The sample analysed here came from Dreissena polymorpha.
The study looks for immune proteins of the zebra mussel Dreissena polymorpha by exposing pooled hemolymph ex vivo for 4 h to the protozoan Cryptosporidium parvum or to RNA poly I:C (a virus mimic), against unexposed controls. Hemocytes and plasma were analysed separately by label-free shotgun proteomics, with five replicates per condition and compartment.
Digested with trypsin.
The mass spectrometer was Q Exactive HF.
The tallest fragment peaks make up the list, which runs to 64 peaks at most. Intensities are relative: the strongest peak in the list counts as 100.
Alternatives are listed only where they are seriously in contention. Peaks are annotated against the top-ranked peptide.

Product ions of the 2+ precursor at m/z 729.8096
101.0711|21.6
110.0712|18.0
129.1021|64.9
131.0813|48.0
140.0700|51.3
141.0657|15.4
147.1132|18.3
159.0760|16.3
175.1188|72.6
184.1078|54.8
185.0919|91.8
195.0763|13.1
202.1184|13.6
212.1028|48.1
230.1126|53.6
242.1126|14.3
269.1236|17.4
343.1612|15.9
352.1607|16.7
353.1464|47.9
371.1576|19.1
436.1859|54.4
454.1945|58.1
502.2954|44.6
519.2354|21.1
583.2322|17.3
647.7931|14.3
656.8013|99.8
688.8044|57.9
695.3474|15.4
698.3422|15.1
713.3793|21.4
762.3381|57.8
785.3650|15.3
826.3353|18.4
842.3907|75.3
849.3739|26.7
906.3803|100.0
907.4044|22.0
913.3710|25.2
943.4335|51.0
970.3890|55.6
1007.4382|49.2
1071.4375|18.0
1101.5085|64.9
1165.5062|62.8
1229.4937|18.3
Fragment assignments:
101.0711 → a1
175.1188 → y1
202.1184 → a2
212.1028 → b2-H2O
230.1126 → b2
269.1236 → b3-H2O
371.1576 → b4-NH3
519.2354 → y4-CH4SO
583.2322 → y4
762.3381 → y6-CH4SO
826.3353 → y6
913.3710 → y7
970.3890 → y8
1007.4382 → y9-CH4SO
1071.4375 → y9
1165.5062 → y11-CH4SO
1229.4937 → y11
Putative IDs:
* QTGTTGSGWM[+15.9949]M[+15.9949]NR (0.99)
Chemical formula: C57H91N19O22S2 | Explained intensity: 33% | Species: Dreissena polymorpha | Order taken from the database: Q1-T2, G3-T4, G8-W9, M10-N12